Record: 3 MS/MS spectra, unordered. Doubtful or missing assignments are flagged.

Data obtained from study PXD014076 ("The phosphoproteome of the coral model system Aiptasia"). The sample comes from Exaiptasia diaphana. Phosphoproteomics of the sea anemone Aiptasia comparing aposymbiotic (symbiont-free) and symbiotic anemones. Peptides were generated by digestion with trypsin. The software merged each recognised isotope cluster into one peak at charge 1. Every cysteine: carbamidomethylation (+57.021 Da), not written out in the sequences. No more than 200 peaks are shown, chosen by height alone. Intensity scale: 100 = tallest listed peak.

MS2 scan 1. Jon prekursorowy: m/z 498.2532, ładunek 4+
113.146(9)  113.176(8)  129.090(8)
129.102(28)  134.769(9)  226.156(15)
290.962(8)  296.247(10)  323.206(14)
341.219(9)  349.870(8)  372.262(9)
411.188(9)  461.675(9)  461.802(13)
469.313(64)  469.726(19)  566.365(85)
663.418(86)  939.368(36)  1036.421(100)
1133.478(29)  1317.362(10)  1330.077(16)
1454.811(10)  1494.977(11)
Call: DRSNS[Phospho]GNKPPPPPPPPKK
Estimated confidence: 50%
Other candidates: DRS[Phospho]NSGNKPPPPPPPPKK (prob. 40%)
The fragments leave the site open.
Assignments, assuming the first: 1036.421 -> b9, 663.418 -> y6, 566.365 -> y5, 469.313 -> y4, 939.368 -> b8, 1133.478 -> b10, 129.102 -> y1-H2O, 469.726 -> b9-H3PO4 2+, 226.156 -> internal KP, 323.206 -> internal KPP, 461.675 -> b8-NH3 2+, 372.262 -> y3

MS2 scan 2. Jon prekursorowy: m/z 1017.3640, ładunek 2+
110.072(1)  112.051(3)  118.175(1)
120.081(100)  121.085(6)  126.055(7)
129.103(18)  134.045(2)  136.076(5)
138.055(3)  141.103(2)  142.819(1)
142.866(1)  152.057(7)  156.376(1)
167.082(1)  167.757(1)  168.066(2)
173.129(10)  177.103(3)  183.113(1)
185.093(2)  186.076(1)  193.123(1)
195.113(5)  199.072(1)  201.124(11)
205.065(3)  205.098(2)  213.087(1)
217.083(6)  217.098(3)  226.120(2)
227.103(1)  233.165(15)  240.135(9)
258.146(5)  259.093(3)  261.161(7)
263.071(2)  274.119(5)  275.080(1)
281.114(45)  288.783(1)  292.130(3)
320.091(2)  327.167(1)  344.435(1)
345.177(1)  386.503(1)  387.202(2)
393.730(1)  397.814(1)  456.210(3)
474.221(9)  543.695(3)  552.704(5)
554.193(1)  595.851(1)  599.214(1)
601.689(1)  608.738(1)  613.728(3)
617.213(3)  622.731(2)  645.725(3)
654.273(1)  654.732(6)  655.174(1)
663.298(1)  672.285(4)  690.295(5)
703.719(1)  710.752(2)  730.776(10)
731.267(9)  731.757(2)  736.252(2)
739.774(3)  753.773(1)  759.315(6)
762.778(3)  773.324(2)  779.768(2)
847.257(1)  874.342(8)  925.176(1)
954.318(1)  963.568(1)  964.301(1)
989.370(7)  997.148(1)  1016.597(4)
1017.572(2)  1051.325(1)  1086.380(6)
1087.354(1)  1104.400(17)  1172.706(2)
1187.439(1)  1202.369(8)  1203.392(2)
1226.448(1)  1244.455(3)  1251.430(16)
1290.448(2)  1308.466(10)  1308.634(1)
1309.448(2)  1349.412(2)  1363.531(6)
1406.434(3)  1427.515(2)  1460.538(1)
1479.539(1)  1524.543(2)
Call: KESESES[Phospho]DDDM[Oxidation]GFSLFD
Estimated confidence: 90%
Other candidates: KESES[Phospho]ESDDDM[Oxidation]GFSLFD (prob. 5%)
The fragments leave the site open.
Assignments, assuming the first: 120.081 -> Imm-F, 281.114 -> y2, 1104.400 -> b10-H3PO4, 1251.430 -> b11-H3PO4, 233.165 -> internal LF-CO, 201.124 -> internal SL, 1308.466 -> b12-H3PO4, 173.129 -> internal SL-CO, 240.135 -> b2-H2O, 474.221 -> b4, 874.342 -> b8-H3PO4, 1202.369 -> b10, 989.370 -> b9-H3PO4, 261.161 -> internal LF, 121.085 -> Imm-F 13C, 654.732 -> b12-H3PO4 2+, 217.083 -> internal ES, 759.315 -> b7-H3PO4, 552.704 -> b10-H3PO4 2+, 690.295 -> b6, 274.119 -> internal GFS-H2O, 258.146 -> b2, 672.285 -> b6-H2O, 205.065 -> internal M[Oxidation]G, 292.130 -> internal GFS, 177.103 -> internal GF-CO, 1406.434 -> b12, 456.210 -> b4-H2O, 320.091 -> internal DM[Oxidation]G, 263.071 -> internal DM[Oxidation], 205.098 -> internal GF, 1349.412 -> b11, 134.045 -> y1, 327.167 -> b3-H2O, 601.689 -> b10 2+, 954.318 -> b8-H2O, 703.719 -> b12 2+, 199.072 -> internal ES-H2O, 1087.354 -> b9, 183.113 -> internal SL-H2O, 345.177 -> b3

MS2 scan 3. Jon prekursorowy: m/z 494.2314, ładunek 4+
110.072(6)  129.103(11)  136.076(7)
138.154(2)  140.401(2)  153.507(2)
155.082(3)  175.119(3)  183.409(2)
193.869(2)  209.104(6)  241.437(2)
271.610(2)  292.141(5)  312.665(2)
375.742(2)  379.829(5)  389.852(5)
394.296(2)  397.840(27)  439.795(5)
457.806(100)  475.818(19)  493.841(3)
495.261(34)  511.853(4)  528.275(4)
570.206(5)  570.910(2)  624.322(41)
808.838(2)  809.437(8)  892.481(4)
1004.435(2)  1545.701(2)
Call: AHT[Phospho]PTPGIYM[Oxidation]GKPSQHR
Estimated confidence: 80%
Other candidates: AHTPT[Phospho]PGIYM[Oxidation]GKPSQHR (prob. 5%); other (prob. 15%)
The fragments leave the site open.
Assignments, assuming the first: 624.322 -> y5, 809.437 -> y7, 136.076 -> Imm-Y, 209.104 -> b2, 110.072 -> Imm-H, 292.141 -> b3-H3PO4, 570.206 -> b5-H2O, 892.481 -> y8-CH4SO, 175.119 -> y1, 312.665 -> y5 2+